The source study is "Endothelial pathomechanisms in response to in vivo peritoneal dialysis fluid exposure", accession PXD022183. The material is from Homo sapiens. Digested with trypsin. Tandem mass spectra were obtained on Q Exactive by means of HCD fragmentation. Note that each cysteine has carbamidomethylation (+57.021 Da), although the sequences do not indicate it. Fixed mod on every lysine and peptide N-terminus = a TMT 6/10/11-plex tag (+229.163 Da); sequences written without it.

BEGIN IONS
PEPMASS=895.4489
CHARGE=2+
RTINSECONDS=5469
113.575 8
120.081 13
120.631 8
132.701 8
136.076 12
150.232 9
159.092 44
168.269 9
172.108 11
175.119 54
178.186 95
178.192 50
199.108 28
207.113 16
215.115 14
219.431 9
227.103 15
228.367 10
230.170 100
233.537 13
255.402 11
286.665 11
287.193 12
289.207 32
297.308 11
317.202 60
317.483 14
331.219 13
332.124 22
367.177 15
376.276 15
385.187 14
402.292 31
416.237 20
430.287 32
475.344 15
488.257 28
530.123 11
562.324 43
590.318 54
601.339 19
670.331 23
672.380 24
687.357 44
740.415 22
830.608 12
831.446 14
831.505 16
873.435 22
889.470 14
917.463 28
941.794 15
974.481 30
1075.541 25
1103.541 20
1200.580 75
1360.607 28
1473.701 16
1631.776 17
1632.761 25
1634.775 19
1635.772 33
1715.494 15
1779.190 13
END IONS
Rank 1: SLCPETWPTWAGR, 0.99
Elemental formula: C78[13C]4H121N20[15N]O22S | Calculated monoisotopic mass: 1788.8820 Da | Bond coverage: 8 of 12 | From protein: Unconventional myosin-Ic (MYO1C, O00159) | Protein positions: 677-689 | Observed mass: 1788.883 Da | Residues the ladder does not order: P4-E5, T9-G12
Peak assignments: 159.092 is Imm-W; 175.119 is y1; 199.108 is internal-PT; 215.115 is y2-NH3; 227.103 is internal-PE; 230.170 is intact tag; 289.207 is a1; 317.202 is b1; 367.177 is internal-TWP-H2O; 385.187 is internal-TWP; 402.292 is a2; 430.287 is b2; 562.324 is a3; 590.318 is b3; 670.331 is y6-NH3; 873.435 is y7; 889.470 is a6; 917.463 is b6; 974.481 is y8; 1075.541 is a7; 1103.541 is b7; 1200.580 is b8; 1360.607 is y11; 1473.701 is y12